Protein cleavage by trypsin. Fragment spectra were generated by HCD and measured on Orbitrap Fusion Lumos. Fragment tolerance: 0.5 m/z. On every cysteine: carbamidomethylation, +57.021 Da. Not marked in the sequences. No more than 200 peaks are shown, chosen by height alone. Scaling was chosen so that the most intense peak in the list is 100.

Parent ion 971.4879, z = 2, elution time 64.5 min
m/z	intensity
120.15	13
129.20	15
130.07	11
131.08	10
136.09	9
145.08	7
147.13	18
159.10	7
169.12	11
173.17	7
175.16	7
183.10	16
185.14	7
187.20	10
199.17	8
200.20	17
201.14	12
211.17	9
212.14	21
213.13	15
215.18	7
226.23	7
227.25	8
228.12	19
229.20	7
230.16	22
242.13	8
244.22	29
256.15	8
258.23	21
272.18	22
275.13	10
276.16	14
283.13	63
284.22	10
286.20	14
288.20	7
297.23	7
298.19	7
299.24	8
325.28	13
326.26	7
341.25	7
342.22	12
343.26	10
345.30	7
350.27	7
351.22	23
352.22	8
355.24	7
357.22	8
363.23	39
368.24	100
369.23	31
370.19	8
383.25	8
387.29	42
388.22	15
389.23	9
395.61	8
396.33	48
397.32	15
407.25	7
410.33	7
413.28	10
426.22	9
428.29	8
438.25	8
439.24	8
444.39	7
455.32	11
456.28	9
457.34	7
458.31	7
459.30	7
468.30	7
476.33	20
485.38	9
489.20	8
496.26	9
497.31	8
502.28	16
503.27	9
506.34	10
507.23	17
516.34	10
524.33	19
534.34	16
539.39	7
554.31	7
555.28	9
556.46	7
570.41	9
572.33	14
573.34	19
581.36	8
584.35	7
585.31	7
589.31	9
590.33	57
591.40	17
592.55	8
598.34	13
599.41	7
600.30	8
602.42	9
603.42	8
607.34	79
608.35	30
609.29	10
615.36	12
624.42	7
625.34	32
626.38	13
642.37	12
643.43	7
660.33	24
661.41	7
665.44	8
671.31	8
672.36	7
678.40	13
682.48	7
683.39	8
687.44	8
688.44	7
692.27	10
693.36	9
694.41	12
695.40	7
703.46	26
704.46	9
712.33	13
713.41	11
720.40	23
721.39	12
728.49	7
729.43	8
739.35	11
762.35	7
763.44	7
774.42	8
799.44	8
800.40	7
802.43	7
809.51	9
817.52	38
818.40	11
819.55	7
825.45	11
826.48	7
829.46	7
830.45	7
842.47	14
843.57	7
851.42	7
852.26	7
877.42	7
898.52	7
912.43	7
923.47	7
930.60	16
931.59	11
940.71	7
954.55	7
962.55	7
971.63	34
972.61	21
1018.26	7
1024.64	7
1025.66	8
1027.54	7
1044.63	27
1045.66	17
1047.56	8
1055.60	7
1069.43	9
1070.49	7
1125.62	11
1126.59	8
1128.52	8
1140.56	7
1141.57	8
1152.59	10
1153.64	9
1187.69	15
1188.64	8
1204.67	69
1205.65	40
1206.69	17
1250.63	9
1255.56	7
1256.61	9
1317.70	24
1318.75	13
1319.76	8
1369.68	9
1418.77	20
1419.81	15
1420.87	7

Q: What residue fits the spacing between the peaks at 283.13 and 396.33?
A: The spacing comes out at 113.20. That corresponds to leucine or isoleucine (L/I), residue mass 113.08.

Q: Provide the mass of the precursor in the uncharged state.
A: With 1.00728 as the proton mass, (m/z − 1.00728) × 2 = 1940.961 Da.

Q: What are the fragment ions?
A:
- 368.24: a4
- 607.34: b6-H2O
- 1204.67: y10
- 283.13: b3
- 590.33: y5
- 396.33: b4
- 1205.65: y10 iso1
- 363.23: y3
- 817.52: y7
- 625.34: b6
- 608.35: b6-H2O iso1
- 1044.63: y9
- 703.46: y6
- 1317.70: y11
- 720.40: b7-H2O
- 258.23: y2-H2O
- 476.33: y4
- 1418.77: y12
- 573.34: y5-NH3
- 524.33: b5
- 147.13: y1
- 1045.66: y9 iso1
- 591.40: y5 iso1
- 507.23: b5-NH3
- 930.60: y8
- 1419.81: y12 iso1
- 129.20: y1-H2O
- 397.32: b4 iso1
- 276.16: y2
- 572.33: y5-H2O
- 626.38: b6 iso1
- 1318.75: y11 iso1
- 818.40: y7 iso1
- 169.12: b2
- 931.59: y8 iso1
- 1125.62: b10
- 506.34: b5-H2O
- 496.26: a5
- 704.46: y6 iso1
- 1126.59: b10 iso1
- 799.44: y7-H2O
- 898.52: b8
- 345.30: y3-H2O

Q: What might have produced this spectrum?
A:
* (pyro)-QGNIQTICNLNINLSEK (prob. 99%)

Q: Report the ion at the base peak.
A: mz=368.24; ion=a4; description=the first 4 residues (QGNI), charge 1+, minus CO

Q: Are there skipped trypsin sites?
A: No, none.